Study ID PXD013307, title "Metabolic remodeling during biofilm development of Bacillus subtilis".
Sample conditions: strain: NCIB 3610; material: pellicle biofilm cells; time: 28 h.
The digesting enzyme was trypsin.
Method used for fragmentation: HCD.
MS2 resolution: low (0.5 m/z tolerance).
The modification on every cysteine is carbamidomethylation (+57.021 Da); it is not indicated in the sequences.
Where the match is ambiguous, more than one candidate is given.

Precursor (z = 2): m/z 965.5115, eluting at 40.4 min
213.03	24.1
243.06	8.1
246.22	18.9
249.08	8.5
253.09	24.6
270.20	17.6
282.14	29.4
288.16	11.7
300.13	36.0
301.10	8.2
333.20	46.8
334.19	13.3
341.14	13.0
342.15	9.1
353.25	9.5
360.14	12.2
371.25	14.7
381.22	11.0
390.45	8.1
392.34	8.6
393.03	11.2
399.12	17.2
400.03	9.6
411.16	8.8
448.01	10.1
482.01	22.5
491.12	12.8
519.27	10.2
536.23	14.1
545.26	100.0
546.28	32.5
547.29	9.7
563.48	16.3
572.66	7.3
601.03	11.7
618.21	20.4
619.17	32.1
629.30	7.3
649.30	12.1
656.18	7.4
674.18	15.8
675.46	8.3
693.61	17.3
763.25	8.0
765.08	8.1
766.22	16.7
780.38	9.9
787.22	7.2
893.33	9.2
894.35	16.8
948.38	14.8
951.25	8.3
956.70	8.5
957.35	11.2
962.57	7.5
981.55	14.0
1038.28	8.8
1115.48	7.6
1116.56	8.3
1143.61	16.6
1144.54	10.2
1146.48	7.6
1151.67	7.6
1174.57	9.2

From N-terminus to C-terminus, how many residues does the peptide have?
16 residues in total.

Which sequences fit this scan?
LRHEIMLSYLEPDSVK
Est. probability: 99%

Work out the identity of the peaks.
246.22 [y2], 253.09 [b2-NH3], 270.20 [b2], 333.20 [y3], 519.27 [b4-NH3], 536.23 [b4], 545.26 [y5], 546.28 [y5 isotope], 629.30 [b10^2+], 649.30 [b5], 656.18 [y6-H2O], 674.18 [y6], 780.38 [b6], 787.22 [y7], 956.70 [precursor-H2O^2+], 962.57 [b8-H2O], 1115.48 [a9], 1143.61 [b9], 1144.54 [b9 isotope]

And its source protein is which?
Rap phosphatase (rapP, R9RWQ9), residues 60 to 75.

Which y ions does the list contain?
y2, y3, y5, y6 and y7.